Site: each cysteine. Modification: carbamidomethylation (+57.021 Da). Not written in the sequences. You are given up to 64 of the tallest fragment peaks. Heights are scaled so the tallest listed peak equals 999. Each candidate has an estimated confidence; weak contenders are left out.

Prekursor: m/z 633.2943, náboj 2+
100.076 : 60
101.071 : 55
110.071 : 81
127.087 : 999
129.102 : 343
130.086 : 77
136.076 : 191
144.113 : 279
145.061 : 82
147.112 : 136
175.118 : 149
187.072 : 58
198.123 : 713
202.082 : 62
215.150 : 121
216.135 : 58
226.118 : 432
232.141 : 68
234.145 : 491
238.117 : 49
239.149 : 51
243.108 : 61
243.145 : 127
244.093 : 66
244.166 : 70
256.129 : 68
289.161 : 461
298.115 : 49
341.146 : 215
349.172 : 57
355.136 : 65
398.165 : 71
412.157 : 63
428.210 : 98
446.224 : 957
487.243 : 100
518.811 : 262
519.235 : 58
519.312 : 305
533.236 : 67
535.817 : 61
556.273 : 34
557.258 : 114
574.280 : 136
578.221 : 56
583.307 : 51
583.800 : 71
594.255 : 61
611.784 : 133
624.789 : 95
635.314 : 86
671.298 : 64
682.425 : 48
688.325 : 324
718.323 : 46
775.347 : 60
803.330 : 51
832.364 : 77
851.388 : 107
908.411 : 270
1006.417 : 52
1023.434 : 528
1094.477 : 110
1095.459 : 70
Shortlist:
#1 [Carbamyl]-KADGYNQPDSK, near certain, 99%
Monoisotopic mass: 1264.5684 Da; Bond coverage: 10 of 10
Fragment assignments: 147.112 y1 +K, 234.145 y2 +S, 349.172 y3 +D, 446.224 y4 +P, 574.280 y5 +Q, 688.325 y6 +N, 851.388 y7 +Y, 908.411 y8 +G, 1023.434 y9 +D, 1094.477 y10 +A, 243.145 b2 +[Carbamyl]-KA, 129.102 y1-H2O, 130.086 y1-NH3, 216.135 y2-H2O, 428.210 y4-H2O, 556.273 y5-H2O, 557.258 y5-NH3, 671.298 y6-NH3, 1006.417 y9-NH3, 226.118 b2-NH3, 341.146 b3-NH3, 398.165 b4-NH3, 803.330 b7-NH3, 144.113 a1, 215.150 a2, 187.072 int. AD, 243.108 int. NQ, 244.093 int. ADG, 101.071 immonium Q, 136.076 immonium Y

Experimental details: Taxon: Homo sapiens. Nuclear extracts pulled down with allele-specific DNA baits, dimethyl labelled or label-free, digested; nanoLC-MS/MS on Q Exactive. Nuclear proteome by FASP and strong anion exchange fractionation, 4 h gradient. The sample: strain: LoVo. The enzyme used for digestion was trypsin. Fragmentation mode: HCD.